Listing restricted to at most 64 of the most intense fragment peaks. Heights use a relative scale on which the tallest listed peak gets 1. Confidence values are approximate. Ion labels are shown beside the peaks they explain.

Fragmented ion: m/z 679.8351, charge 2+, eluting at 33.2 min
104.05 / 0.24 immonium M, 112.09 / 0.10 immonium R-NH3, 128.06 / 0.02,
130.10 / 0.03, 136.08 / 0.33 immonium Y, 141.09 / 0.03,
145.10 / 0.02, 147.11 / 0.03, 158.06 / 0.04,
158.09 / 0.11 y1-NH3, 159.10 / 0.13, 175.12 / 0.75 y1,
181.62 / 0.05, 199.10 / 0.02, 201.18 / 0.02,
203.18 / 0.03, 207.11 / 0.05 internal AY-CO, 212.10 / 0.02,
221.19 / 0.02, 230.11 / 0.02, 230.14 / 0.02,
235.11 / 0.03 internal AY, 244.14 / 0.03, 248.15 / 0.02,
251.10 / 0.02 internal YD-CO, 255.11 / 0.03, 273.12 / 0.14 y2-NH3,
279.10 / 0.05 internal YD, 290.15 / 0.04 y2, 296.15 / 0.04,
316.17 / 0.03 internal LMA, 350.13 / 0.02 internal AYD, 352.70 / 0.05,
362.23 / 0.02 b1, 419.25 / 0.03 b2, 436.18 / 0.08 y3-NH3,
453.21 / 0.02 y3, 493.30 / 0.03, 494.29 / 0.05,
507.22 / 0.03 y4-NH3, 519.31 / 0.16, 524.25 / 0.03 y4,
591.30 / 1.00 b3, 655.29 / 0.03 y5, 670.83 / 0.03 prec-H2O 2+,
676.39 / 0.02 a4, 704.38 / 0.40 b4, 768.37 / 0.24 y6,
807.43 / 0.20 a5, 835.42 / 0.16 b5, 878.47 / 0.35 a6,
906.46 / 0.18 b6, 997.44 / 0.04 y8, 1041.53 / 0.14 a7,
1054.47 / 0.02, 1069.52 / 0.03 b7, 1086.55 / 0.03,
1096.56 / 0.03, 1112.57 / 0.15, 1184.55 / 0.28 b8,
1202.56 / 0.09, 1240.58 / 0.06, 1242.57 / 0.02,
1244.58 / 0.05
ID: [+304.2054]-GGD[+57.0215]LMAYDR 0.90
Mods: an iTRAQ 8-plex tag on the N-terminus and carbamidomethylation on D3; Chemical formula: C50[13C]7H91N16[15N]O19S; Theoretical neutral mass: 1357.6603 Da; Precursor neutral mass: 1357.656 Da; Order not fixed by the main ion series: none

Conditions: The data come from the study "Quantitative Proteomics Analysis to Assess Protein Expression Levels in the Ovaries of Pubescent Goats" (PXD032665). Organism(s): Capra hircus. Ovarian proteins extracted, trypsin digested, iTRAQ labelled and pooled; Easy-nLC 1200 C18 nano-LC (60 min gradient) coupled to Orbitrap Exploris 480, nano-ESI positive, data-dependent acquisition with HCD. Experimental condition: strain: Anhui white goat; material: ovary; itraq mix: prepubertal and pubertal ovaries. Digest: trypsin.